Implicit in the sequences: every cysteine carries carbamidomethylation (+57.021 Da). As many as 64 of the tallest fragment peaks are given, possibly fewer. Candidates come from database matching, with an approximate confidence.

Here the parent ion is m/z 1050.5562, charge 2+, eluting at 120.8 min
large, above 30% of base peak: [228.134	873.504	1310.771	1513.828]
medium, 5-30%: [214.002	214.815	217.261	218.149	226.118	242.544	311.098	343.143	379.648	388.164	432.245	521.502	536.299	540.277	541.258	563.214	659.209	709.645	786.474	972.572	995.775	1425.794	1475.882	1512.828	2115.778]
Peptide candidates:
1) VQCSLSDPQLVSGALIDVAK, 99%
Modified residues: only the fixed ones
Molecular formula: C90H154N24O31S
Intensity explained: 62%
Bonds covered: 10 of 19
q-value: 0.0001
Residues the ladder does not order: V1-Q2, S4-L5, P8-L10, G13-I16, D17-V18, A19-K20
Annotated peaks: 218.149 -> y2+ | 226.118 -> internal PQ | 228.134 -> b2+ | 388.164 -> b3+ | 432.245 -> y4+ | 786.474 -> y8+ | 873.504 -> y9+ | 972.572 -> y10+ | 1310.771 -> y13+ | 1425.794 -> y14+ | 1512.828 -> y15+ | 1513.828 -> y15+ M+1

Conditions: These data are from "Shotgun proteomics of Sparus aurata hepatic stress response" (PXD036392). This one is from Sparus aurata. The enzyme used for digestion was trypsin. Instrument = Q Exactive.